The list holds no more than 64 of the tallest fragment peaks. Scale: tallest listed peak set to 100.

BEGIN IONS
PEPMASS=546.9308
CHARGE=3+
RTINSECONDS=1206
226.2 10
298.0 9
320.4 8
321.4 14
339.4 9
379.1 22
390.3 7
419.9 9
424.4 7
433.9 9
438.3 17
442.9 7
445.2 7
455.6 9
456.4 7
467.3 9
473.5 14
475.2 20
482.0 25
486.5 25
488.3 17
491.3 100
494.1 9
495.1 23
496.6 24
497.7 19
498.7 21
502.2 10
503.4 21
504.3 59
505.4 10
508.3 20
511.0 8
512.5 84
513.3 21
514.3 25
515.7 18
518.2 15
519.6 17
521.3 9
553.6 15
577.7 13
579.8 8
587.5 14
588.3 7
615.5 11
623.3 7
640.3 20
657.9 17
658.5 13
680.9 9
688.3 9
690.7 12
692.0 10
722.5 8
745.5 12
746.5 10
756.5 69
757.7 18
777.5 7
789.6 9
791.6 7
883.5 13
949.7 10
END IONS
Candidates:
#1 GGQDSAAAPQPQQQQK (fairly high)
Modifications: none; Elemental formula: C66H107N23O26; Calculated mass: 1637.7758 Da; Error: -3.2 ppm; Source protein: Protein argonaute-2 (AGO2, Q9VUQ5); Protein positions: 10-25; Observed mass: 1637.771 Da; Residues whose order the peaks leave open: G2-A6, P9-K16
Fragment annotation: 320.4 b8-18^2 | 491.3 y8^2 | 515.7 b6 | 657.9 b8 | 791.6 y15^2

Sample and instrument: Sampled organism(s): Drosophila melanogaster. Sample conditions: strain: S2; material: cells, immunoprecipitated gel band. The sample was digested using trypsin. Fragmentation by CID; spectra measured on LTQ Orbitrap Elite. Fragments were measured at unit resolution, so match them within 0.5 m/z.